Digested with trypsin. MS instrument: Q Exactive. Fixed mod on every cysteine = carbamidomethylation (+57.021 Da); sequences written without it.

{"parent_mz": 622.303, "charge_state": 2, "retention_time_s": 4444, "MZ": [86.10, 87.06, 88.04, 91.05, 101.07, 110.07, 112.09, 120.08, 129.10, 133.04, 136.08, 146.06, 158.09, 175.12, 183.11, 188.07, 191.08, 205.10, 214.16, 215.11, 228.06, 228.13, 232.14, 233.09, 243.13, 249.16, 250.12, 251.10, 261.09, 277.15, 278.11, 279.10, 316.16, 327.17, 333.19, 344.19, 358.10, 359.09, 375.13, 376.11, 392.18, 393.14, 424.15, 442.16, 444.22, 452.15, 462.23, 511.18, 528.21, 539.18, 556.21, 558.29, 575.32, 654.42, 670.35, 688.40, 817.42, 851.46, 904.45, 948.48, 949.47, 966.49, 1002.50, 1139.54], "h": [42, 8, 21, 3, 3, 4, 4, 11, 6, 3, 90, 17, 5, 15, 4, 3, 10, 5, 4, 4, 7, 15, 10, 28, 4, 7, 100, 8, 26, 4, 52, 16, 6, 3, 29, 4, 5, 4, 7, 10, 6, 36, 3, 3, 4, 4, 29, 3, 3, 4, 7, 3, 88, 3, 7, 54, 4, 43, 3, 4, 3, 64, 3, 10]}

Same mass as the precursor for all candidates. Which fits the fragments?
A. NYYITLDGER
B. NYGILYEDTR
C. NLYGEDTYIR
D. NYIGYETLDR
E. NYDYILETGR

Choice E, NYDYILETGR. Matched b and y ions by option: 3 for A, 3 for B, 2 for C, 3 for D and 11 for E.

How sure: 99%
Labelled peaks:
m/z 86.10: imm L/I
m/z 87.06: a(1)
m/z 88.04: imm D
m/z 112.09: imm R-NH3
m/z 136.08: imm Y
m/z 158.09: y(1)-NH3
m/z 175.12: y(1)
m/z 215.11: y(2)-NH3
m/z 232.14: y(2)
m/z 243.13: LE internal
m/z 249.16: YI-CO internal
m/z 250.12: a(2)
m/z 251.10: YD-CO internal
m/z 261.09: b(2)-NH3
m/z 277.15: YI internal
m/z 278.11: b(2)
m/z 279.10: YD internal
m/z 316.16: y(3)-NH3
m/z 333.19: y(3)
m/z 375.13: b(3)-H2O
m/z 376.11: b(3)-NH3
m/z 392.18: DYI internal
m/z 393.14: b(3)
m/z 442.16: YDY internal
m/z 444.22: y(4)-H2O
m/z 462.23: y(4)
m/z 528.21: a(4)
m/z 539.18: b(4)-NH3
m/z 556.21: b(4)
m/z 558.29: y(5)-NH3
m/z 575.32: y(5)
m/z 688.40: y(6)
m/z 851.46: y(7)
m/z 948.48: y(8)-H2O
m/z 949.47: y(8)-NH3
m/z 966.49: y(8)